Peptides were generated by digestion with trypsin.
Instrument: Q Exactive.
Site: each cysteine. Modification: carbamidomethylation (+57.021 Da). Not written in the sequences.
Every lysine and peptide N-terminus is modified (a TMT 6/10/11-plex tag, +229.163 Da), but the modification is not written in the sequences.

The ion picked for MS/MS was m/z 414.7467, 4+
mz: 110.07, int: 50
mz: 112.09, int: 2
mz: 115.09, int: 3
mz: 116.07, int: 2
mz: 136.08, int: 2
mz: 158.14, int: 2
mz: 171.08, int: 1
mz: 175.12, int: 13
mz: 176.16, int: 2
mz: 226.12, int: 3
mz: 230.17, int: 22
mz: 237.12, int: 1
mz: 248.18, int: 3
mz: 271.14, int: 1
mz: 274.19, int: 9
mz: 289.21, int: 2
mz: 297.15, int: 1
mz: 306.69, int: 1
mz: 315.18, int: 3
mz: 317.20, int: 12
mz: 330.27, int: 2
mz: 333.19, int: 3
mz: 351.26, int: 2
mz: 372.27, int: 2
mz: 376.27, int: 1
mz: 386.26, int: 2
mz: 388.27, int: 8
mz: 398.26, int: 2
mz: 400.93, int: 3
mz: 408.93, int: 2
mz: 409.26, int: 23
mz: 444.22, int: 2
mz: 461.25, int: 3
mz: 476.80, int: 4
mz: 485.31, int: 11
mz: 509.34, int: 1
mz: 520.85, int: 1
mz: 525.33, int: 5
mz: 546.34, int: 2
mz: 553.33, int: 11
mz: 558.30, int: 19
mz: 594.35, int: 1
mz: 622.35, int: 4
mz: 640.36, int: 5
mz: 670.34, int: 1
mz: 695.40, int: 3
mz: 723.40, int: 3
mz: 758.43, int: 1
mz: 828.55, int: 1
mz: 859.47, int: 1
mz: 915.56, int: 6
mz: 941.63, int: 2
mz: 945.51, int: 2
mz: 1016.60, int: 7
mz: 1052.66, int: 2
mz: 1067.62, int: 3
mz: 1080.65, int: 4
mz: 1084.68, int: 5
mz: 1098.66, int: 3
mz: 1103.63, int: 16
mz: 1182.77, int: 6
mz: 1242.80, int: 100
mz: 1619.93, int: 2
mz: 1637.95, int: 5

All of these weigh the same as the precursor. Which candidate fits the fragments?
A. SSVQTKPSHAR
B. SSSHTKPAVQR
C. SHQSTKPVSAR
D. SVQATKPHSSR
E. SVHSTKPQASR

Choice E (SVHSTKPQASR). Matches (b and y ions) = 2 for A, 2 for B, 3 for C, 2 for D and 11 for E.

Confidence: 99%
What each peak is: 110.07 (imm. H) | 230.17 (tag ion) | 558.30 (y5) | 1103.63 (y8) | 175.12 (y1) | 317.20 (b1) | 553.33 (b3) | 388.27 (a2) | 1016.60 (y7) | 915.56 (y6) | 525.33 (a3) | 640.36 (b4) | 622.35 (b4-H2O) | 1080.65 (b6-H2O) | 315.18 (y3-H2O) | 226.12 (int(PQ)) | 461.25 (y4) | 333.19 (y3) | 1098.66 (b6) | 723.40 (b5-H2O) | 398.26 (b2-H2O) | 112.09 (imm. R-NH3) | 546.34 (int(STK)) | 289.21 (a1) | 444.22 (y4-NH3) | 297.15 (int(PQA)) | 271.14 (y5-NH3²⁺)